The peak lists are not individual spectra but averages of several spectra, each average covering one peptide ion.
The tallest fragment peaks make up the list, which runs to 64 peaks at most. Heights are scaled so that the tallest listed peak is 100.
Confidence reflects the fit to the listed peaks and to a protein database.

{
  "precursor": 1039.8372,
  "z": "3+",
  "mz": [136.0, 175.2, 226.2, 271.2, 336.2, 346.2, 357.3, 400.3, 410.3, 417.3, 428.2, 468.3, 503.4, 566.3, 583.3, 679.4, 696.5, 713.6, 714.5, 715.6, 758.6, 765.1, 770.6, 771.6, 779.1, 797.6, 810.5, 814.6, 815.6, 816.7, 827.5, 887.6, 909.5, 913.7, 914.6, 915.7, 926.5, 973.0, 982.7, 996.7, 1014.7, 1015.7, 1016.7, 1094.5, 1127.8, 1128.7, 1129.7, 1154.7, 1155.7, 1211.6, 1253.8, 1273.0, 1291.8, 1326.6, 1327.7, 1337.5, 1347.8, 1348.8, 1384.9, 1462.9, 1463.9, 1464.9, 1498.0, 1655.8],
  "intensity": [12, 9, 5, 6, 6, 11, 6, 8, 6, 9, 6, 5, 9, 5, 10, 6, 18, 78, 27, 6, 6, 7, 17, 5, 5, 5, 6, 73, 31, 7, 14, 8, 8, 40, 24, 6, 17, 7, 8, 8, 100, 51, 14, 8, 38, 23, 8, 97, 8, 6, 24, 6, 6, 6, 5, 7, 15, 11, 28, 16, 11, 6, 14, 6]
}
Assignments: {"y10": 1014.7, "y7": 713.6, "y8": 814.6, "y10 M+1": 1015.7, "y9": 913.7, "y11": 1127.8, "y8 M+1": 815.6, "y7 M+1": 714.5, "y11 M+1": 1128.7, "y7-NH3": 696.5, "y14": 1462.9, "y13": 1347.8, "y13 M+1": 1348.8, "y14 M+1": 1463.9, "b4": 346.2, "y5": 503.4, "a5": 417.3, "y1 or b2": 175.2, "y10-H2O": 996.7, "y25++": 1337.5, "b16": 1655.8, "b3-H2O": 271.2, "b5-NH3": 428.2, "b15++": 779.1, "y8-NH3": 797.6}
Matches: {"SSNGVEGEETDHNSLVDGYITVTPLGALSR": "good"}
Chemical formula: C131H209N37O51
Monoisotopic mass: 3116.4898 Da
Intensity explained: 57%
Backbone bonds with an ion: 11 of 29

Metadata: The sample was taken from Zea mays. MS2 fragmentation method: HCD. Fragments were measured at unit resolution, so match them within 0.5 m/z.